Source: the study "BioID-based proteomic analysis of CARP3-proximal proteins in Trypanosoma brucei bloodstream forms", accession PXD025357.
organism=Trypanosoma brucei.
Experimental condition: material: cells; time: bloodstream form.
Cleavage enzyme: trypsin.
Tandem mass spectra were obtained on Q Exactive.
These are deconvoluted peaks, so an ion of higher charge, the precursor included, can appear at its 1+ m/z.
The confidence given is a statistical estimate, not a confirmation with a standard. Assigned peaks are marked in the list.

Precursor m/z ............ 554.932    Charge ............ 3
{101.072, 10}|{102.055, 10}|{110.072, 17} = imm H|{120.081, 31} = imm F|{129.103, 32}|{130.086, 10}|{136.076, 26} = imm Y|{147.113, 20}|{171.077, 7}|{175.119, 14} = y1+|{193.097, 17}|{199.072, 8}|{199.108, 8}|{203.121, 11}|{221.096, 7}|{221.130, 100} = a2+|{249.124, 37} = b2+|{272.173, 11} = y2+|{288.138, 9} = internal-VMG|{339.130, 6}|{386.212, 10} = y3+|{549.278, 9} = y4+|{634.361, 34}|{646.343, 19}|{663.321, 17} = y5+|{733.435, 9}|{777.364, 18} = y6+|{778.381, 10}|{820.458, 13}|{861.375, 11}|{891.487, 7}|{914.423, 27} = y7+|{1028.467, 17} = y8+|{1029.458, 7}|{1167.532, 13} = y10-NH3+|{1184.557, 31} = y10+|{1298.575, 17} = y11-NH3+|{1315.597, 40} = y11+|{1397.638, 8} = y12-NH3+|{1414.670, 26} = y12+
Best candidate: TFVMGVNHNNYNPR (confidence 99%)
Elemental formula: C72H107N23O21S
Bonds covered: 11 of 13
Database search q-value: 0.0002
Source protein: Glyceraldehyde-3-phosphate dehydrogenase, glycosomal (P22512)
Position in protein: 143-156
Organism: Trypanosoma brucei
Neutral mass: 1661.774 Da